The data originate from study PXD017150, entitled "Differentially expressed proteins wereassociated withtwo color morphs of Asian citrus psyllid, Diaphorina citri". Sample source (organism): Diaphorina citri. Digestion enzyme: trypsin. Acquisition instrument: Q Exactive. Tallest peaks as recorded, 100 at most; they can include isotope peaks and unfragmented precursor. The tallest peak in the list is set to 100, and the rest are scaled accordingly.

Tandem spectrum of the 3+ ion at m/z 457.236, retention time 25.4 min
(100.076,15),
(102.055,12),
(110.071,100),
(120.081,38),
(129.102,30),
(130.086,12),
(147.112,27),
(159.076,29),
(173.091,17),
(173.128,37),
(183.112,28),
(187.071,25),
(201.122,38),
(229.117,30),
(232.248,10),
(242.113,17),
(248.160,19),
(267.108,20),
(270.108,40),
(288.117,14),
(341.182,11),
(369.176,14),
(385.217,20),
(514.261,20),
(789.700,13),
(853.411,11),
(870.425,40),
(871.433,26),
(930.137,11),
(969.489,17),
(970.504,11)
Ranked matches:
1) IDATVNELEHTK	firm
Monoisotopic mass: 1368.6885 Da
Cleavages seen: 7 of 11
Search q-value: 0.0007
Protein's organism: Diaphorina citri
Identified fragments: 102.055 = imm E, 110.071 = imm H, 129.102 = y1-H2O, 130.086 = y1-NH3, 147.112 = y1, 159.076 = DA-CO internal, 173.091 = AT internal, 187.071 = DA internal, 201.122 = a2, 229.117 = b2, 248.160 = y2, 267.108 = EH internal, 270.108 = DAT-H2O internal, 288.117 = DAT internal, 385.217 = y3, 514.261 = y4, 853.411 = y7-NH3, 870.425 = y7, 871.433 = y7 isotope, 969.489 = y8